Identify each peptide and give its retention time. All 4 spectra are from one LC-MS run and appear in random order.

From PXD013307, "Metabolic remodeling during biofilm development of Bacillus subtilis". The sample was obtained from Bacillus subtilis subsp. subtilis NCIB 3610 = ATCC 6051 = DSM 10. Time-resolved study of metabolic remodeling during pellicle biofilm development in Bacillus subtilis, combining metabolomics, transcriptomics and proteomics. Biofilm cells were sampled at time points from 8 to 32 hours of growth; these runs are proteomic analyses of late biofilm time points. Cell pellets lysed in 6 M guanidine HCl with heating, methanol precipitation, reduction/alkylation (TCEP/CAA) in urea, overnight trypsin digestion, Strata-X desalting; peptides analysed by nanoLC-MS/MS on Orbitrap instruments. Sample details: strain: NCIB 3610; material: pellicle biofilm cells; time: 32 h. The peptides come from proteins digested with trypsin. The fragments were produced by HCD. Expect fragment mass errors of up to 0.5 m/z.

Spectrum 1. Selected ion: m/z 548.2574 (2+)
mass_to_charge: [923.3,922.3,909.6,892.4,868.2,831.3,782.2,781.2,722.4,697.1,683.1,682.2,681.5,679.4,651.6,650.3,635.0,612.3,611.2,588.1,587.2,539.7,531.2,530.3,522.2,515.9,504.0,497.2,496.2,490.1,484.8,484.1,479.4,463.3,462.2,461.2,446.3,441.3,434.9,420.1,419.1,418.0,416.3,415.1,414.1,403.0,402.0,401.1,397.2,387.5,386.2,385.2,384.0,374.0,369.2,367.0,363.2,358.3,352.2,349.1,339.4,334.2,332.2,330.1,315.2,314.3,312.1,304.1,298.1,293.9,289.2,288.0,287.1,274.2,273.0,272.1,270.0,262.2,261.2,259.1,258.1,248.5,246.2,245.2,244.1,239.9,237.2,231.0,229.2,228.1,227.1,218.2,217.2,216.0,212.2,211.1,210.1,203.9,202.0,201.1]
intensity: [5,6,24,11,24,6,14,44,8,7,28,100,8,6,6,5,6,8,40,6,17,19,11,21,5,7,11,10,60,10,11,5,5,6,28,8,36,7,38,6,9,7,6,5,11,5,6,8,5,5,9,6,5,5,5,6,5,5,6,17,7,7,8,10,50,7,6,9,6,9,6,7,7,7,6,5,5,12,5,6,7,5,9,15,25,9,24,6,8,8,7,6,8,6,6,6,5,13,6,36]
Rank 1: GEQVADFSSR
How sure: firm
Could also be: none found
Peak labels: 244.1 (y2-H2O+), 262.2 (y2+), 287.1 (a3+), 298.1 (b3-NH3+), 315.2 (b3+), 349.1 (y3+), 386.2 (a4+), 397.2 (b4-NH3+), 414.1 (b4+), 446.3 (y8-H2O++), 496.2 (y4+), 497.2 (y4+ isotope), 611.2 (y5+), 612.3 (y5+ isotope), 682.2 (y6+), 683.1 (y6+ isotope), 781.2 (y7+), 782.2 (y7+ isotope), 892.4 (y8-NH3+), 909.6 (y8+)
Retention time: 23.7 min

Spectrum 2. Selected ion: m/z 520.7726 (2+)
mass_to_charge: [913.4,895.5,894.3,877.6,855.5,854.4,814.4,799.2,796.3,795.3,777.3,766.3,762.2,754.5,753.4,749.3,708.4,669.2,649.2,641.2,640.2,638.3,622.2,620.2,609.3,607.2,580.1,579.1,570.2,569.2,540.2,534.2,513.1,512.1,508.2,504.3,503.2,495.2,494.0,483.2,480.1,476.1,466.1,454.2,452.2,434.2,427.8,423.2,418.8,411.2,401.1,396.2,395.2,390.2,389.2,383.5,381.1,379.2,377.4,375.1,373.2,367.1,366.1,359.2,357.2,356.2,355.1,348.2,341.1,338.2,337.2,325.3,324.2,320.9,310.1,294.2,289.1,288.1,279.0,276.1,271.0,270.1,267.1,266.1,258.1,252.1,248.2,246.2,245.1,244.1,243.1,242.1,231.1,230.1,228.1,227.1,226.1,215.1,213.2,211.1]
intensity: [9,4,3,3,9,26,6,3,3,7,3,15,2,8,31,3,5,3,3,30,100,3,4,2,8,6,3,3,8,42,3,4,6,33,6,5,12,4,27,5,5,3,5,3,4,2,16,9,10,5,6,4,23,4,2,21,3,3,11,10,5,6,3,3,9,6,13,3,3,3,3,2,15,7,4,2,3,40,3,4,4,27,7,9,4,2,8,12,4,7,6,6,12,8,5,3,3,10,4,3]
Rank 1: GETIAGHEVK
How sure: firm
Could also be: none found
Peak labels: 228.1 (y2-H2O+), 246.2 (y2+), 270.1 (b3-H2O+), 288.1 (b3+), 357.2 (y3-H2O+), 373.2 (a4+), 375.1 (y3+), 377.4 (y7++), 401.1 (b4+), 418.8 (y8-H2O++), 427.8 (y8++), 454.2 (b5-H2O+), 569.2 (y5+), 570.2 (y5+ isotope), 622.2 (y6-H2O+), 640.2 (y6+), 641.2 (y6+ isotope), 753.4 (y7+), 754.5 (y7+ isotope), 777.3 (b8-H2O+), 795.3 (b8+), 796.3 (b8+ isotope), 854.4 (y8+), 855.5 (y8+ isotope), 894.3 (b9+)
Retention time: 25.8 min

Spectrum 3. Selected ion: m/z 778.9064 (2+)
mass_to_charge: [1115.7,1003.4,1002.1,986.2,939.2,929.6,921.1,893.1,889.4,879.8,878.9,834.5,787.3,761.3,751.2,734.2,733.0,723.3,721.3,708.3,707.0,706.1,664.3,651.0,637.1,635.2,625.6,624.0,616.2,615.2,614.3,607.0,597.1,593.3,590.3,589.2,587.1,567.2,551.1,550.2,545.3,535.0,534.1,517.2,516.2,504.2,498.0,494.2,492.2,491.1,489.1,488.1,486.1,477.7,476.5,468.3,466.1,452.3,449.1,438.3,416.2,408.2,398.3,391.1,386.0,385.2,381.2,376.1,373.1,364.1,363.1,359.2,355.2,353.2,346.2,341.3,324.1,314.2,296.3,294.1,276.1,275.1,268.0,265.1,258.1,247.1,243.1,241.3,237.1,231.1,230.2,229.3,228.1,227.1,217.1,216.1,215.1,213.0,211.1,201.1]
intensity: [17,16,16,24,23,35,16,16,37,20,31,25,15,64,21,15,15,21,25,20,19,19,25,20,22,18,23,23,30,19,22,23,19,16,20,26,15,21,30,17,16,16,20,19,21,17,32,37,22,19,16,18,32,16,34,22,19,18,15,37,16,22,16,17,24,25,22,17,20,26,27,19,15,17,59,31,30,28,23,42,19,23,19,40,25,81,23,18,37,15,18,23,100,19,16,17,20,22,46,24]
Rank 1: LNIPIIGIVDTNC[+57.0215]D
How sure: firm
Could also be: none found
Peak labels: 211.1 (b2-NH3+), 228.1 (b2+), 294.1 (y2+), 341.3 (b3+), 391.1 (y3-NH3+), 408.2 (y3+), 438.3 (b4+), 723.3 (y6+), 834.5 (b8+)
Retention time: 64.4 min

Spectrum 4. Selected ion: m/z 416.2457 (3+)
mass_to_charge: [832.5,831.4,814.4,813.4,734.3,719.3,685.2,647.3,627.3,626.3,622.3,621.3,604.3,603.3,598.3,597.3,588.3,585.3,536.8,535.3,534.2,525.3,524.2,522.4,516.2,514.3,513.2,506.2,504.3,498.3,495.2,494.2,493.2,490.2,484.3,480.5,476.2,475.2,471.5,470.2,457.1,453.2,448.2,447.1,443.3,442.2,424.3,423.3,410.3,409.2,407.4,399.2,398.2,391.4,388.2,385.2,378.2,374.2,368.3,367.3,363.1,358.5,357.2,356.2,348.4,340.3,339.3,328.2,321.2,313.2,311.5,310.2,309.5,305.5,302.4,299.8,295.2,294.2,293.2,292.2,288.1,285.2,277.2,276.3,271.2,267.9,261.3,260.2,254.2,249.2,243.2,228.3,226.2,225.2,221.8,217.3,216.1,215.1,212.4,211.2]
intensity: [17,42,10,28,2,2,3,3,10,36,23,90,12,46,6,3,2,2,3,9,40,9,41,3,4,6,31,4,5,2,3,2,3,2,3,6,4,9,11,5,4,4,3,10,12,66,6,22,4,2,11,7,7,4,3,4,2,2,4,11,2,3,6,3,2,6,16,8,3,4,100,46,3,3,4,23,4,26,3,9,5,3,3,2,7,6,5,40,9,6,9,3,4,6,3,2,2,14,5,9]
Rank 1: GVMKPIPTLYK
How sure: firm
Could also be: none found
Peak labels: 260.2 (a3+), 288.1 (b3+), 292.2 (y2-H2O+), 310.2 (y2+), 311.5 (y5++), 423.3 (y3+), 424.3 (y3+ isotope), 513.2 (b5+), 514.3 (b5+ isotope), 524.2 (y4+), 525.3 (y4+ isotope), 621.3 (y5+), 622.3 (y5+ isotope), 626.3 (b6+), 627.3 (b6+ isotope), 734.3 (y6+), 813.4 (y7-H2O+), 814.4 (y7-H2O+ isotope), 831.4 (y7+), 832.5 (y7+ isotope)
Retention time: 35.4 min